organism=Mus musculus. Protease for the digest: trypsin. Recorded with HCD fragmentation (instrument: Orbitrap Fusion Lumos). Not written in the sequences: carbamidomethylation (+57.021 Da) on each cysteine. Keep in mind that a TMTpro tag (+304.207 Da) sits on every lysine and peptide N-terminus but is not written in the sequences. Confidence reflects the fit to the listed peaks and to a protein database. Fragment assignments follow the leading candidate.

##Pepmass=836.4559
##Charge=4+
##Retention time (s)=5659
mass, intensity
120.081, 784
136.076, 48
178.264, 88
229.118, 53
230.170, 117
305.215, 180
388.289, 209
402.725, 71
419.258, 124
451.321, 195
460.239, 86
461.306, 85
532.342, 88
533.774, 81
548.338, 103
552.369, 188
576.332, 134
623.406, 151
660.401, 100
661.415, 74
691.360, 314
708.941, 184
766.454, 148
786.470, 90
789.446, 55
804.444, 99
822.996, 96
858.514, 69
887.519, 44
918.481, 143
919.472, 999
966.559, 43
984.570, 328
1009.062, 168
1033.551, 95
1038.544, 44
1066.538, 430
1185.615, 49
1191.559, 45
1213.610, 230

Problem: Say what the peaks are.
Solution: 451.321 (y1+), 552.369 (y2+), 623.406 (y3+), 786.470 (y4+), 887.519 (y5+), 984.570 (y6+), 708.941 (y7++), 766.454 (y8++), 822.996 (y9++), 858.514 (y10++), 1009.062 (y13++), 461.306 (b2+), 576.332 (b3+), 691.360 (b4+), 804.444 (b5+), 919.472 (b6+), 1066.538 (b7+), 1213.610 (b8+), 966.559 (y6-H2O+), 548.338 (a3+), 1038.544 (a7+), 1185.615 (a8+), 229.118 (DL internal), 120.081 (F immonium), 136.076 (Y immonium), 305.215 (intact tag)

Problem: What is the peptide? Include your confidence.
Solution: GVDDLDFFIGDEAIDKPTYATK [99%]

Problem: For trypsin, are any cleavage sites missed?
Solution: No missed sites.

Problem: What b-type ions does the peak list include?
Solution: b2, b3, b4, b5, b6, b7 and b8.